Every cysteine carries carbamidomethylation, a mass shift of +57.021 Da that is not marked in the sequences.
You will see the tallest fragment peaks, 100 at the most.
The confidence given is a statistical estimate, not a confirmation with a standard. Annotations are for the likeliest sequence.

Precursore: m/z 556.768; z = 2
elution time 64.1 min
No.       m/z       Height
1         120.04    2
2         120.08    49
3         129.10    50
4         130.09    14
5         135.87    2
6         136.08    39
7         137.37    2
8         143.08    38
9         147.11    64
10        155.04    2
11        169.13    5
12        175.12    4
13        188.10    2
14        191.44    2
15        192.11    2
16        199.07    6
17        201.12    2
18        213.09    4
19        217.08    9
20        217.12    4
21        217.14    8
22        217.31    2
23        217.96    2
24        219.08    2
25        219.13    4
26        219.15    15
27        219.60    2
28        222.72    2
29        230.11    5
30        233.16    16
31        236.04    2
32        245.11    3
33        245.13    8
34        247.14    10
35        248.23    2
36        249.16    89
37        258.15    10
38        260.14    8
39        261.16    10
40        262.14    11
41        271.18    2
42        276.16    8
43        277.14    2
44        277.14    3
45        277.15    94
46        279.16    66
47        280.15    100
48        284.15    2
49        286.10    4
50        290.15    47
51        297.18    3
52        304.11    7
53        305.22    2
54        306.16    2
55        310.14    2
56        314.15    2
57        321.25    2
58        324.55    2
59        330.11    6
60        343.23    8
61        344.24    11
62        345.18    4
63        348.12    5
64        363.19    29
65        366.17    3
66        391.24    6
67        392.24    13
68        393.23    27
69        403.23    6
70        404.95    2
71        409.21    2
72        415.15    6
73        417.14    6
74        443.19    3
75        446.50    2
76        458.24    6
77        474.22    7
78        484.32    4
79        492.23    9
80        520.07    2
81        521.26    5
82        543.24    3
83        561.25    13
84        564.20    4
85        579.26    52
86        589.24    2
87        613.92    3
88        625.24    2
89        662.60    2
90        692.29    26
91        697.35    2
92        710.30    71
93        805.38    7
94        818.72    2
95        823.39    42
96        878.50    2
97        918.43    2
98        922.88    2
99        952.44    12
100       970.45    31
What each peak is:
y(1) +K 147.11
y(2) +E 276.16
y(3) +S 363.19
y(4) +E 492.23
y(5) +S 579.26
y(6) +M 710.30
y(7) +L 823.39
y(8) +F 970.45
b(1) +[+43.0058]-V 143.08
b(2) +F 290.15
b(3) +L 403.23
y(1)-H2O 129.10
y(1)-NH3 130.09
y(2)-H2O 258.15
y(3)-H2O 345.18
y(4)-H2O 474.22
y(5)-H2O 561.25
y(6)-H2O 692.29
y(7)-H2O 805.38
y(8)-H2O 952.44
internal SE-H2O 199.07
internal SE 217.08
internal LM-CO 217.14
internal MS 219.08
internal FL-CO 233.16
internal LM 245.13
internal FL 261.16
internal SES-H2O 286.10
internal SES 304.11
internal MSE-H2O 330.11
internal MSE 348.12
immonium F 120.08
Candidate: [+43.0058]-VFLMSESEK
Estimated confidence: 99%
Modified residues: carbamylation on the N-terminus
Calculated monoisotopic mass: 1111.5220 Da
Backbone bonds with an ion: 8 of 8
From protein: Probable ATP-dependent RNA helicase DDX23 (DDX23, Q9BUQ8)
Location: 643-651
Species: Homo sapiens
Neutral mass: 1111.521 Da

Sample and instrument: The sample under study is from Homo sapiens. The sample: clinical group: histologically normal; time: adult; material: CD4+ T cells; extract: basic reversed-phase peptide fractionation; method: basic reversed-phase fractionation, LTQ Orbitrap Elite; fraction: 10. The peptides come from proteins digested with trypsin. Fragmented by HCD.